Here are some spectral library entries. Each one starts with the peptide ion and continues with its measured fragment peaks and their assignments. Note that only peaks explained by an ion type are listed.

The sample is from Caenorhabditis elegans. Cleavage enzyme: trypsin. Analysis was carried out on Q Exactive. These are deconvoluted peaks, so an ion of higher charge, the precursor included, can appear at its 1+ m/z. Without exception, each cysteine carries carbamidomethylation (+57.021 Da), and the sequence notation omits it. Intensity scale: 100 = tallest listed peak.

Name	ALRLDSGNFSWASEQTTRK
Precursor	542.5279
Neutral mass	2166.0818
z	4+
Product m/z	Int.	assignment
147.11	11	y(1)
157.13	6	a(2)
159.09	64	imm. W
246.12	14	int. SW-CO
274.12	17	int. SW
345.15	5	int. SWA
505.31	9	y(4)
545.27	7	y(9)-NH3^2+
569.34	11	b(5)
670.84	5	y(11)^2+
713.39	34	b(7)
827.44	57	b(8)
849.44	64	y(7)
920.48	100	y(8)
1106.56	73	y(9)
1193.59	62	y(10)
Assignment confidence: 99%

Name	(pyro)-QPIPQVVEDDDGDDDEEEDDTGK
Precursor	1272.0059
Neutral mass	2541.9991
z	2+
Product m/z	Int.	assignment
226.12	100	int. PQ
305.18	14	y(3)
325.19	40	int. PQV
420.21	10	y(4)
424.26	15	int. PQVV
436.25	26	int. PIPQ
535.24	8	y(5)
547.29	50	b(5)
553.30	10	int. PQVVE
618.36	9	a(6)
646.36	54	b(6)
745.42	5	b(7)
793.31	5	y(7)
1324.47	11	y(12)
1439.51	11	y(13)
1554.54	10	y(14)
1669.54	16	y(15)
1780.57	14	y(16)-H2O
1798.58	42	y(16)
1897.66	46	y(17)
Assignment confidence: 99%